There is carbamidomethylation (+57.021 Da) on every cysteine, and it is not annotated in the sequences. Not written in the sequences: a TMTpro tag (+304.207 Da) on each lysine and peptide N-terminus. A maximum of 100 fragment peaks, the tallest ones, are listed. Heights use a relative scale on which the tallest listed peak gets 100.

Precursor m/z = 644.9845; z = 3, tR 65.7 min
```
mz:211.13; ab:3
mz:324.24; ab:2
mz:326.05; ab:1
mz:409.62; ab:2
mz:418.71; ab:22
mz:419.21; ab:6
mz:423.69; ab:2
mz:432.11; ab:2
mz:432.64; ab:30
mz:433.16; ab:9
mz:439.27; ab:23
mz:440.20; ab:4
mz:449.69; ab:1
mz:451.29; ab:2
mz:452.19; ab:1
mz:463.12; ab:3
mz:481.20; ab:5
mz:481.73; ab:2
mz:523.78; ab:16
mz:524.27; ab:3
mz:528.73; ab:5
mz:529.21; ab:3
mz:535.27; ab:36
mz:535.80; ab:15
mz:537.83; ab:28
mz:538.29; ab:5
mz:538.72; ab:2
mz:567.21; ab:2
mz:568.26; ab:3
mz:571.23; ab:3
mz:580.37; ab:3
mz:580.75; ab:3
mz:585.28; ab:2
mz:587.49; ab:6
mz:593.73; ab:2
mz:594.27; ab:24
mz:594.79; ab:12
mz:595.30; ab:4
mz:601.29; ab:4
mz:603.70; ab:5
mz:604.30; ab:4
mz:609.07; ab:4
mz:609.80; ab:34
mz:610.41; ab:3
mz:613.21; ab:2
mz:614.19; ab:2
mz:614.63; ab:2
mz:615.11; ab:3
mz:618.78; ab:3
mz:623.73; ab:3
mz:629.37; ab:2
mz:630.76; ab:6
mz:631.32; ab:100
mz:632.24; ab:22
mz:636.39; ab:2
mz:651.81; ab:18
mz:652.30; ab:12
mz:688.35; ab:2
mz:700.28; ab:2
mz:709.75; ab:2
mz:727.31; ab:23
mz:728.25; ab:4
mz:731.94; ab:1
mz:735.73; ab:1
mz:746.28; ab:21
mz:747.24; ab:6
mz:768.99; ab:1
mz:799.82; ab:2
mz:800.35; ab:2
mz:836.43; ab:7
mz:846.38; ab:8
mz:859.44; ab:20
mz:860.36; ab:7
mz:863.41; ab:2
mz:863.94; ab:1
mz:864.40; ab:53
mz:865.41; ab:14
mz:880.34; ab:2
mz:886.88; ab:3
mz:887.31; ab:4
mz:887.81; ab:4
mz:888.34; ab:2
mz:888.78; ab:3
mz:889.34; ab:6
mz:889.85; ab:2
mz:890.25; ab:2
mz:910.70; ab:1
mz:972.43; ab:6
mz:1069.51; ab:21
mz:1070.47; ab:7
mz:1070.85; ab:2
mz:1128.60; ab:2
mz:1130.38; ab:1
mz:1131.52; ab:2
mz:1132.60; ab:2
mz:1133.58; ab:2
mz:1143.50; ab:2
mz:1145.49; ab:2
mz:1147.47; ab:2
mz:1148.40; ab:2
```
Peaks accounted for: 463.12 (y4+); 631.32 (y6+ +PA); 746.28 (y7+ +D); 859.44 (y8+ +L); 972.43 (y9+ +L); 1069.51 (y10+ +P); 535.27 (y10++); 727.31 (b3+ +FCD); 864.40 (b4+ +H); 432.64 (b4++); 537.83 (b6++ +PL); 651.81 (b8++ +LD); 846.38 (b4-H2O+); 594.27 (b7++ or b2-H2O+); 632.24 (y6+ isotope); 747.24 (y7+ isotope); 860.36 (y8+ isotope); 865.41 (b4+ isotope); 1070.47 (y10+ isotope)
Peptide: FCDHPLLDPAGACR
How sure: very high, 99%
Chemical formula: C77[13C]7H130N22[15N]2O24S2; Error: +0.5 ppm; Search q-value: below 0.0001; Stretches of unproven order: F1-D3, P9-A10, G11-R14

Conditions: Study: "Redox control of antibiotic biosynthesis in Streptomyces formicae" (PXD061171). The sample under study is from Streptomyces formicae. enzyme=trypsin. Fragmentation by CID; spectra measured on Orbitrap Eclipse. MS2 resolution: low (0.5 m/z tolerance).